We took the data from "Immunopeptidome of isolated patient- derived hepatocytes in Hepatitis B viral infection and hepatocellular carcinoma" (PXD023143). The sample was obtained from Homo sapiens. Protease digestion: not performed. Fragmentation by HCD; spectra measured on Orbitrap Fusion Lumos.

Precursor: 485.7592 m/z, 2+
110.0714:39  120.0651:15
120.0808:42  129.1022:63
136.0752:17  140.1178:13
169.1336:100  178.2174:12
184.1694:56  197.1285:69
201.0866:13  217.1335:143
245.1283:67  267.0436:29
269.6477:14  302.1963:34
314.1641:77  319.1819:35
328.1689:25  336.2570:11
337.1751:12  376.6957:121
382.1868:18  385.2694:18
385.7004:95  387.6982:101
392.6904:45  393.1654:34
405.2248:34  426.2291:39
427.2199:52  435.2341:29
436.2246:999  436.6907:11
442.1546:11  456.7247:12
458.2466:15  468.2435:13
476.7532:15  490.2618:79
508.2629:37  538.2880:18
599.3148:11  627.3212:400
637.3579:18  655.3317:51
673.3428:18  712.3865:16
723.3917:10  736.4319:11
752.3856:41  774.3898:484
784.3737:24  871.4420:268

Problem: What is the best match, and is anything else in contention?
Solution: VPFHRVDT
Estimated confidence: firm

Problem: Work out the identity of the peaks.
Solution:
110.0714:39[imm(H)]  120.0651:15[y1]
120.0808:42[imm(F)]  129.1022:63[?]
136.0752:17[?]  140.1178:13[?]
169.1336:100[a2]  178.2174:12[?]
184.1694:56[?]  197.1285:69[b2]
201.0866:13[?]  217.1335:143[int(PF-CO)]
245.1283:67[int(PF)]  267.0436:29[?]
269.6477:14[?]  302.1963:34[?]
314.1641:77[y5(2+)]  319.1819:35[b5(2+)]
328.1689:25[?]  336.2570:11[?]
337.1751:12[?]  376.6957:121[?]
382.1868:18[int(PFH)]  385.2694:18[?]
385.7004:95[?]  387.6982:101[y6(2+)]
392.6904:45[?]  393.1654:34[?]
405.2248:34[?]  426.2291:39[b7(2+)]
427.2199:52[y7-H2O(2+)]  435.2341:29[?]
436.2246:999[y7(2+)]  436.6907:11[?]
442.1546:11[?]  456.7247:12[?]
458.2466:15[?]  468.2435:13[?]
476.7532:15[precursor-H2O(2+)]  490.2618:79[y4]
508.2629:37[int(HRVD)]  538.2880:18[int(PFHR)]
599.3148:11[?]  627.3212:400[y5]
637.3579:18[b5]  655.3317:51[?]
673.3428:18[?]  712.3865:16[?]
723.3917:10[?]  736.4319:11[b6]
752.3856:41[int(PFHRVD)]  774.3898:484[y6]
784.3737:24[?]  871.4420:268[y7]